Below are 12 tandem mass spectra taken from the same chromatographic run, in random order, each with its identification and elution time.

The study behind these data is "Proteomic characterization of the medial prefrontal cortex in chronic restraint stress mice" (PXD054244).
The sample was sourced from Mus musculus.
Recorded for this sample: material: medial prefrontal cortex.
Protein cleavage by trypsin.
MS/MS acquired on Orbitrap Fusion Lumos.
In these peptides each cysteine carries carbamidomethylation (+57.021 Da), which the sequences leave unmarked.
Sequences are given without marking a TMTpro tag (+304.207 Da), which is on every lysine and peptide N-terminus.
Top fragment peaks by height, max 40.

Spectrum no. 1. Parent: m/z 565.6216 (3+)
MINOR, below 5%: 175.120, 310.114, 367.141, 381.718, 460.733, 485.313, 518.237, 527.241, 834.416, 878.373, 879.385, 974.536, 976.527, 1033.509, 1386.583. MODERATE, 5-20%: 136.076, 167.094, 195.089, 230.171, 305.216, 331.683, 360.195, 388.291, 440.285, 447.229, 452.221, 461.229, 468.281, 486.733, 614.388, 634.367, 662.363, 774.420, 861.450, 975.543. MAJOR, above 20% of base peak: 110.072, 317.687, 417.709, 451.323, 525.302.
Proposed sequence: YGHGDSCYK (99%)
Peak annotations:
imm. H	110.07
imm. Y	136.08
internal GH-CO	167.09
internal GH	195.09
whole tag	305.22
internal HGD	310.11
b3²⁺	331.68
b4²⁺	360.20
internal GHGD	367.14
b5²⁺	417.71
a1	440.29
y1	451.32
b6-H2O²⁺	452.22
b6²⁺	461.23
b1	468.28
b2	525.30
y2	614.39
a3	634.37
b3	662.36
y3	774.42
b5	834.42
y4	861.45
y6	1033.51
Recorded at 22.1 min

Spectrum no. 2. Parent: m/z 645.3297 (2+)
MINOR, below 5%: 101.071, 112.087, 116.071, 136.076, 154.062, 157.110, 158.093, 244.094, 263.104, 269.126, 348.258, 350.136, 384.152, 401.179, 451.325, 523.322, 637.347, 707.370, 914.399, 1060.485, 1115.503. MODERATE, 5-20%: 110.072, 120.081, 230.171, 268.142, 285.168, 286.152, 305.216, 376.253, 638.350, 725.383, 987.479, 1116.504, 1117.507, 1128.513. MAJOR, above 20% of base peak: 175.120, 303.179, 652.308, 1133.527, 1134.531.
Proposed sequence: AFDSFDQR (99%)
Peak annotations:
imm. Q	101.07
imm. R-NH3	112.09
imm. F	120.08
y1-H2O	157.11
y1-NH3	158.09
y1	175.12
internal DQ	244.09
internal FD	263.10
y2-H2O	285.17
y2-NH3	286.15
y2	303.18
whole tag	305.22
a1	348.26
internal FDS	350.14
b1	376.25
y3-NH3	401.18
b2	523.32
b3	638.35
y5	652.31
b4-H2O	707.37
b4	725.38
y7	914.40
b6	987.48
Recorded at 35.1 min

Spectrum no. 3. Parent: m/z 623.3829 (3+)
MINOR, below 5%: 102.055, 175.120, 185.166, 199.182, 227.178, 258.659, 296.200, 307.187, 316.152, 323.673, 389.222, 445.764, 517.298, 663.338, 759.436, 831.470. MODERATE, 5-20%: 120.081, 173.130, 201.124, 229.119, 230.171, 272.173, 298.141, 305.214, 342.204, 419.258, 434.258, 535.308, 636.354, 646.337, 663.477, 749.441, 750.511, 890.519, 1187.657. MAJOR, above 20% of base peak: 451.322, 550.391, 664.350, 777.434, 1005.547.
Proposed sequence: ETELLDLSLVK (99%)
Peak annotations:
imm. E	102.06
internal LS-CO	173.13
internal LL-CO	199.18
internal LS	201.12
internal LL	227.18
internal LD	229.12
internal DLS-H2O	298.14
whole tag	305.21
internal DLS	316.15
internal LLD	342.20
b1	434.26
y1	451.32
b2-H2O	517.30
b2	535.31
y2	550.39
a3	636.35
b3-H2O	646.34
y3	663.48
b3	664.35
a4	749.44
y4	750.51
b4	777.43
b5	890.52
b6	1005.55
b8-H2O	1187.66
Recorded at 53.0 min

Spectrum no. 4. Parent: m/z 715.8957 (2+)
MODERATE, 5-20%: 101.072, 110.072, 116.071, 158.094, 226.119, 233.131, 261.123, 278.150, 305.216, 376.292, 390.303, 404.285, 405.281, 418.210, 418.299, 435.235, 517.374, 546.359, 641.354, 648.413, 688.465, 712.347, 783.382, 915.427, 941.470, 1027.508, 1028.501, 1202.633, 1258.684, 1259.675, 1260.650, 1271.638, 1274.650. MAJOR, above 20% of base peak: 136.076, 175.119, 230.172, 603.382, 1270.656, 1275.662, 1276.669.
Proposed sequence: VLMYGQPYR (98%)
Peak annotations:
imm. Q	101.07
imm. Y	136.08
y1-NH3	158.09
y1	175.12
whole tag	305.22
a1	376.29
b1	404.29
y3-NH3	418.21
y3	435.24
b2	517.37
b3	648.41
y6	783.38
y8	1027.51
Recorded at 38.5 min

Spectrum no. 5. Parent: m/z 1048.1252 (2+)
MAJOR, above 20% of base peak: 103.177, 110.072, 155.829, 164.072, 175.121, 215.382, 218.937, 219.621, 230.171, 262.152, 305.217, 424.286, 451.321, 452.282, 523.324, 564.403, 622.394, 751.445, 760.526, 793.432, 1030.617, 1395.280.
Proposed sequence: FAVELNELDPVLK (99%)
Peak annotations:
whole tag	305.22
a1	424.29
y1	451.32
b1	452.28
b2	523.32
y2	564.40
b3	622.39
b4	751.45
y4	760.53
Recorded at 57.4 min

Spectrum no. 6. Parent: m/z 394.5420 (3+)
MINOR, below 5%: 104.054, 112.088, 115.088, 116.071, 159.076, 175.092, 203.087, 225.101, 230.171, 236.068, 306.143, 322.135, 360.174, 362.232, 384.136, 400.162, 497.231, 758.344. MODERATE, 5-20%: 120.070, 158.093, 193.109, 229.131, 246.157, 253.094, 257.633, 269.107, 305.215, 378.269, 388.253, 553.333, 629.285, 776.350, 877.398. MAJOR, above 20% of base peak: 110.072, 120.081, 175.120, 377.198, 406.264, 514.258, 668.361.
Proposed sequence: TFDHMAR (99%)
Peak annotations:
imm. M	104.05
imm. H	110.07
imm. R-NH3	112.09
imm. F	120.08
y1-NH3	158.09
internal MA-CO	175.09
y1	175.12
internal MA	203.09
internal DH-CO	225.10
y2-NH3	229.13
y2	246.16
internal DH	253.09
y4²⁺	257.63
internal HM	269.11
whole tag	305.22
y5-H2O²⁺	306.14
y3-NH3	360.17
y3	377.20
a1	378.27
internal DHM	384.14
internal FDH	400.16
b1	406.26
y4-NH3	497.23
y4	514.26
b2	553.33
y5	629.29
b3	668.36
y6-H2O	758.34
y6	776.35
Recorded at 23.0 min

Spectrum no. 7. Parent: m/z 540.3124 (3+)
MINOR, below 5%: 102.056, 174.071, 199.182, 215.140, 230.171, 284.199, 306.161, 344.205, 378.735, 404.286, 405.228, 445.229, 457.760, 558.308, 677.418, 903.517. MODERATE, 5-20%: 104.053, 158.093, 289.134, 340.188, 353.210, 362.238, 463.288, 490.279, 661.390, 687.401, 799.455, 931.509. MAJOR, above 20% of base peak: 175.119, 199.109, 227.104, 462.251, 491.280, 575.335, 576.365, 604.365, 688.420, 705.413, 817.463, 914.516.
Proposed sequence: GEITPELLGVMR (99%)
Peak annotations:
imm. E	102.06
imm. M	104.05
y1-NH3	158.09
y1	175.12
internal TP	199.11
internal IT	215.14
internal PE	227.10
internal LLG	284.20
y2-NH3	289.13
y2	306.16
internal PEL	340.19
b1	362.24
y3	405.23
y4-NH3	445.23
y8²⁺	457.76
y4	462.25
a2	463.29
b2	491.28
y5-NH3	558.31
y5	575.34
a3	576.37
b3	604.37
a4	677.42
b4-H2O	687.40
y6	688.42
b4	705.41
y7-H2O	799.46
y7	817.46
a6	903.52
y8	914.52
b6	931.51
Recorded at 48.7 min

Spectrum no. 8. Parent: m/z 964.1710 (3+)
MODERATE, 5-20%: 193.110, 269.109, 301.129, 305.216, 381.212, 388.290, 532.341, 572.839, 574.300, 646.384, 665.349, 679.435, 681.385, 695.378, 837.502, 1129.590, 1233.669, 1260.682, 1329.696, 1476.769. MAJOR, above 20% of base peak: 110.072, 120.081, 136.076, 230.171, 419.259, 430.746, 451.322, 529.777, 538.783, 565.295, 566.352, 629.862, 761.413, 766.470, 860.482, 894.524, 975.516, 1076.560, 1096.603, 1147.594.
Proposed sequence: NINDVDTALSFYHMAGASLDK (99%)
Peak annotations:
imm. H	110.07
imm. F	120.08
imm. Y	136.08
internal HM	269.11
internal YH	301.13
whole tag	305.22
b1	419.26
y1	451.32
b2	532.34
y2	566.35
b3	646.38
y3	679.44
b4	761.41
y4	766.47
y5	837.50
b5	860.48
y6	894.52
b6	975.52
b7	1076.56
y8	1096.60
b8-H2O	1129.59
b8	1147.59
y9	1233.67
b9	1260.68
b10-H2O	1329.70
b11-H2O	1476.77
Recorded at 53.2 min

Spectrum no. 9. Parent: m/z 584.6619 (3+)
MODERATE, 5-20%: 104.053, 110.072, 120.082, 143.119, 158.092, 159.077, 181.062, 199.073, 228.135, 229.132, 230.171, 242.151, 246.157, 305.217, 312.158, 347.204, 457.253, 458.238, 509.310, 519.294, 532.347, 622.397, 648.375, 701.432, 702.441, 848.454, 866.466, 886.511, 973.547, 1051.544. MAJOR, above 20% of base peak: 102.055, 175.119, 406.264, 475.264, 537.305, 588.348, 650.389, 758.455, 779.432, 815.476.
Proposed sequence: TMLESAGGLIQTAR (99%)
Peak annotations:
imm. E	102.06
imm. M	104.05
y1-NH3	158.09
internal SA	159.08
y1	175.12
internal GGL	228.14
y2-NH3	229.13
internal IQ	242.15
y2	246.16
whole tag	305.22
y3	347.20
b1	406.26
y4-H2O	457.25
y4-NH3	458.24
y4	475.26
a2	509.31
b2-H2O	519.29
b2	537.31
y5	588.35
a3	622.40
b3	650.39
y6	701.43
y7	758.46
b4	779.43
y8	815.48
b5-H2O	848.45
b5	866.47
y9	886.51
y10	973.55
b8	1051.54
Recorded at 43.9 min

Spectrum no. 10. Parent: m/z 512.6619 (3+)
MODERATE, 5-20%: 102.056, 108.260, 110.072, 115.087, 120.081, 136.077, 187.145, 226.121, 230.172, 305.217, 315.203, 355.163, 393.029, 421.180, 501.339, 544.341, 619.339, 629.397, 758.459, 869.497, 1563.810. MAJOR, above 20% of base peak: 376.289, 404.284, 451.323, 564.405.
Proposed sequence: VPQETLLK (98%)
Peak annotations:
imm. E	102.06
internal PQ	226.12
whole tag	305.22
internal PQE	355.16
a1	376.29
b1	404.28
y1	451.32
b2	501.34
y2	564.41
b3	629.40
Recorded at 38.2 min

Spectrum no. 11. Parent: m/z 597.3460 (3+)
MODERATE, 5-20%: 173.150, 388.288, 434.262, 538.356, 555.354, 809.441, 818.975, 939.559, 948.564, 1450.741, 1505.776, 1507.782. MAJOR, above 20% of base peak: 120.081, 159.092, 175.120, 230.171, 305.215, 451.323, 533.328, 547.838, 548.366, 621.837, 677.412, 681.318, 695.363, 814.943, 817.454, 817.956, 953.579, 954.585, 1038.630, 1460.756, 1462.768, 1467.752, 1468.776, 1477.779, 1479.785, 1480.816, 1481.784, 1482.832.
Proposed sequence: TCDKEFIIR (99%)
Peak annotations:
imm. F	120.08
y1	175.12
whole tag	305.22
y4	548.37
y6²⁺	555.35
b5²⁺	621.84
b3	681.32
b6²⁺	695.36
Recorded at 33.2 min

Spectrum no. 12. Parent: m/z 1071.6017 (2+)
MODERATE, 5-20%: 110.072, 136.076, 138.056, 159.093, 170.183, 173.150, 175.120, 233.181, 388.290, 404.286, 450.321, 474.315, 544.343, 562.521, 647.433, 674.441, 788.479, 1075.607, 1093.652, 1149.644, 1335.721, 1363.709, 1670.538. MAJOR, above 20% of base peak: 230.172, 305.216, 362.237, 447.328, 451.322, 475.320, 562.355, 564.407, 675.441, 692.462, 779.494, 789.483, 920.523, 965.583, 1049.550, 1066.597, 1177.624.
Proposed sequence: GISLNMEQWSQLK (99%)
Peak annotations:
imm. W	159.09
whole tag	305.22
b1	362.24
a2	447.33
y1	451.32
b2	475.32
b3-H2O	544.34
b3	562.36
y2	564.41
b4	675.44
y3	692.46
y4	779.49
b5	789.48
b6	920.52
y5	965.58
y6	1093.65
b8	1177.62
y8-H2O	1335.72
b9	1363.71
Recorded at 51.4 min